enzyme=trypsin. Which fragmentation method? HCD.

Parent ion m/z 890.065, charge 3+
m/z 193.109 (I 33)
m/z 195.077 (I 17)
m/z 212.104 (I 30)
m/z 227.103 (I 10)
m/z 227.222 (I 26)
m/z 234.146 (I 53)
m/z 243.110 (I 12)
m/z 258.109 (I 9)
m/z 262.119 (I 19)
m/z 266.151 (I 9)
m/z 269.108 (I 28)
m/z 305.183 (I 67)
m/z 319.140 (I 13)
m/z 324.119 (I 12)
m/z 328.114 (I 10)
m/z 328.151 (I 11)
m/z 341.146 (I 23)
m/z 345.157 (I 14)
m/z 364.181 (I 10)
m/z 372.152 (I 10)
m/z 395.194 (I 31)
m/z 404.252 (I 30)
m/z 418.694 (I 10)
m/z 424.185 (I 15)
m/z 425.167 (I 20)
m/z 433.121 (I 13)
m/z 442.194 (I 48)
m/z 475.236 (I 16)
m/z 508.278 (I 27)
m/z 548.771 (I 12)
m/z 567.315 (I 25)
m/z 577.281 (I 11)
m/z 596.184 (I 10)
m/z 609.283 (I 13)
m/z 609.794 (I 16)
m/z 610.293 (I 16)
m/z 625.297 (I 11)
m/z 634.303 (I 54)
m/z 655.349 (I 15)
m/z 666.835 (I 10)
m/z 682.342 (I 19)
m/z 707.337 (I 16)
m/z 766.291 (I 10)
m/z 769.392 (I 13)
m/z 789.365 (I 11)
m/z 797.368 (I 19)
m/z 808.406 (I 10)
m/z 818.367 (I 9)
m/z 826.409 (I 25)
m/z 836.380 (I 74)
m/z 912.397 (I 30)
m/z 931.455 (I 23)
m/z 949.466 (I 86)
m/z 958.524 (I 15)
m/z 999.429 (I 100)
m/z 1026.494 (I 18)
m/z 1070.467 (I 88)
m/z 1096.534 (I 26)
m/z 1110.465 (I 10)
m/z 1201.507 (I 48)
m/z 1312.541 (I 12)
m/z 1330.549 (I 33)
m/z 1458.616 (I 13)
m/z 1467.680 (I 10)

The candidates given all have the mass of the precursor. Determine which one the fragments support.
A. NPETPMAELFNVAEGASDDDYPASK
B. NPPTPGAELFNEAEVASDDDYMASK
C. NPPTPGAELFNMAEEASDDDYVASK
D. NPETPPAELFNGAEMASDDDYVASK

D
The counts of b and y ions that match are 5 for A, 6 for B, 10 for C and 20 for D.

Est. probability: 98%
Peak assignments: {"b2-NH3": 195.077, "b2": 212.104, "internal PE": 227.103, "y2": 234.146, "internal NGA": 243.110, "internal GAE": 258.109, "internal FN": 262.119, "internal PPA": 266.151, "y3": 305.183, "internal FNG": 319.140, "b3-NH3": 324.119, "internal PET": 328.151, "b3": 341.146, "internal NGAE": 372.152, "internal PPAE": 395.194, "y4": 404.252, "b4-H2O": 424.185, "b4-NH3": 425.167, "internal SDDD": 433.121, "b4": 442.194, "internal PPAEL": 508.278, "y5": 567.315, "internal PPAELF": 655.349, "y6": 682.342, "b7": 707.337, "y7": 797.368, "b8-H2O": 818.367, "b8": 836.380, "y8": 912.397, "b9-H2O": 931.455, "b9": 949.466, "y9": 999.429, "y10": 1070.467, "b10": 1096.534, "y11": 1201.507, "y12-H2O": 1312.541, "y12": 1330.549, "y14": 1458.616, "b14": 1467.680}